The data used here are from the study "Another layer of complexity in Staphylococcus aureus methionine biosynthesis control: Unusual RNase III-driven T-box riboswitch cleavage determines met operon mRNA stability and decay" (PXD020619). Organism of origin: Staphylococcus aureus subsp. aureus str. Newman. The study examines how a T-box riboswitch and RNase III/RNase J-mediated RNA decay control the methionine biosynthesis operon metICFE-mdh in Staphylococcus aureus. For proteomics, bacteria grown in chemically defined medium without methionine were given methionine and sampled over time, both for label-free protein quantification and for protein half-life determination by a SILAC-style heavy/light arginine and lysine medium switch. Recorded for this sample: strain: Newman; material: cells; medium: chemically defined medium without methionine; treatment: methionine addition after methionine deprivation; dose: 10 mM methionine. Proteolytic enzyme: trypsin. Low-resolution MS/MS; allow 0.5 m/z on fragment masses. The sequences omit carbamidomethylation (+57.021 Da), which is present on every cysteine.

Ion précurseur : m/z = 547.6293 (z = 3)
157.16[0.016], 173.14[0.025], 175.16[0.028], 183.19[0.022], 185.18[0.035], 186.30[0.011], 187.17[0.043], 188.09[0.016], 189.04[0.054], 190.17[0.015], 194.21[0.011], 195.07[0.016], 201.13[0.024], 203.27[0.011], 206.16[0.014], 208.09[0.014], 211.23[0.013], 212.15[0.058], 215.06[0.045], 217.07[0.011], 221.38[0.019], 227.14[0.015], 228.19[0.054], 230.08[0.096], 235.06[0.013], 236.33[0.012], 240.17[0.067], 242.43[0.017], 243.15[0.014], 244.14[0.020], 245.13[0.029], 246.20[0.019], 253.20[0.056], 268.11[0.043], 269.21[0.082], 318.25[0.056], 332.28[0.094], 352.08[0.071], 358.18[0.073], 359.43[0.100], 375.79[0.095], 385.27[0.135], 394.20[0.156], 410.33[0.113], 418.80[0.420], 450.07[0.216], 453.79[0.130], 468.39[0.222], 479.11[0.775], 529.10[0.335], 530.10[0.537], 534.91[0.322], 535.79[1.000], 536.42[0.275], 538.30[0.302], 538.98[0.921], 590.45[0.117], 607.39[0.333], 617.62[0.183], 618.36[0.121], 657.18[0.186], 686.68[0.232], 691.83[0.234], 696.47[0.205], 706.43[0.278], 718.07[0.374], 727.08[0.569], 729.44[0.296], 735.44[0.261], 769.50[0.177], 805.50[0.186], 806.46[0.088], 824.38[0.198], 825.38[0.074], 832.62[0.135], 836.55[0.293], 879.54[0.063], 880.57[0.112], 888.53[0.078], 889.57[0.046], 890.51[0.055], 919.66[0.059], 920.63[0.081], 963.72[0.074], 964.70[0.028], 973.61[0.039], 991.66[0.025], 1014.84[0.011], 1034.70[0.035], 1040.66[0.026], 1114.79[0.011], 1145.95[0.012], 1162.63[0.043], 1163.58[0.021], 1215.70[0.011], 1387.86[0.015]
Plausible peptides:
- STGPYSLVTQQPLGGK[Label:13C(6)15N(2)] (0.99)
PTMs: a heavy SILAC label on K16
Formula: C66[13C]6H117N17[15N]2O24
Mass error: -0.0 ppm
Share of listed intensity explained: 31%
Cleavages seen: 8 of 15
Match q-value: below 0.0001
Source protein: DNA-directed RNA polymerase subunit beta (rpoB, A6QEJ4)
Location: 1052-1067
Measured neutral mass: 1639.866 Da
Order taken from the database: S1-T2, G3-L7, P12-L13, G15-K16
Interpreted peaks: b2 at 189.04, y2 at 212.15, b3-H2O at 228.19, y5++ at 240.17, y3 at 269.21, b8-H2O++ at 394.20, y8++ at 418.80, b9++ at 453.79, y9++ at 468.39, y6-NH3 at 590.45, y6 at 607.39, b7 at 706.43, y14-H2O++ at 718.07, y14++ at 727.08, y7 at 735.44, b8 at 805.50, b8 isotope at 806.46, y8 at 836.55, b9-H2O at 888.53, b9-H2O isotope at 889.57, b10 at 1034.70, b11 at 1162.63, b11 isotope at 1163.58